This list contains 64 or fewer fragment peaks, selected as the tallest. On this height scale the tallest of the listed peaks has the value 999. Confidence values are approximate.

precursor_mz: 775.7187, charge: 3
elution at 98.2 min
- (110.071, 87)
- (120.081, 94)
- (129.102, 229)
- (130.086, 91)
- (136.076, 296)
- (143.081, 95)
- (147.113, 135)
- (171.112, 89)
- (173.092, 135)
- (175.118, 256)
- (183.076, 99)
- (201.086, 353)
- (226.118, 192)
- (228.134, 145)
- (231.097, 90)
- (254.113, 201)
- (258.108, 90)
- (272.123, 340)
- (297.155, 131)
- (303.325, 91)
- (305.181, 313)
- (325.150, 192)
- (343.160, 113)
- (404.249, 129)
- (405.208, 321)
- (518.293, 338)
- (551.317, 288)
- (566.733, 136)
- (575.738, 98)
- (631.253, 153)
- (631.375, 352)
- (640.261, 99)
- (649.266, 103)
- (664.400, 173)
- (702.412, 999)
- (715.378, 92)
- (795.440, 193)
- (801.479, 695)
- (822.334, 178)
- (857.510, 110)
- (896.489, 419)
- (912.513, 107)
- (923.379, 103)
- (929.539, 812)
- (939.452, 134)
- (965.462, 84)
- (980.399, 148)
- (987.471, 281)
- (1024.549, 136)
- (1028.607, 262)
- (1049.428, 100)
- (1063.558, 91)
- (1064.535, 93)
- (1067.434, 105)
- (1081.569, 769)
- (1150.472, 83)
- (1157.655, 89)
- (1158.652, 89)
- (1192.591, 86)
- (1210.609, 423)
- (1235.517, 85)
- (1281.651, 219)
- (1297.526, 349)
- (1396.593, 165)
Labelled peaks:
175.118 y1 +R
405.208 y3 +TE
518.293 y4 +I
631.375 y5 +L
702.412 y6 +A
801.479 y7 +V
929.539 y8 +Q
1028.607 y9 +V
1157.655 y10 +E
822.334 b7
923.379 b8 +T
980.399 b9 +G
1067.434 b10 +S
1297.526 b12 +TE
649.266 b12(2+)
1396.593 b13 +V
912.513 y8-NH3
1049.428 b10-H2O
1150.472 b11-H2O
575.738 b11-H2O(2+)
640.261 b12-H2O(2+)
171.112 internal-VA
228.134 internal-VQ
231.097 internal-TE
136.076 immonium Y
1158.652 y10 isotope
Top hit: YSRGENDTGSTEVQVALITER (secure, 99%)
Monoisotopic mass: 2324.1244 Da; Mass error: +4.2 ppm; Share of listed intensity explained: 48%; Bonds covered: 13 of 20; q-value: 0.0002; Neutral mass: 2324.134 Da; Residues the ladder does not order: Y1-D7, T19-E20

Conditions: Proteins extracted in Laemmli buffer with DTT, sonication, 95 °C, then urea; SDS-PAGE in-gel tryptic digest; label-free nanoLC-MS/MS on C18 with Q Exactive HF, data-dependent top-20 HCD; X!Tandem search against metagenomes. Sample details: organism: microbial mat metagenome (Epsilon- and Gammaproteobacteria); material: filamentous microbial biofilm; setting: shallow-water marine gas vent, about 3 m depth; extract: total protein, Laemmli buffer and urea, in-gel trypsin digest; method: label-free nanoLC-MS/MS, C18, Q Exactive HF, data-dependent acquisition. The protease used was trypsin.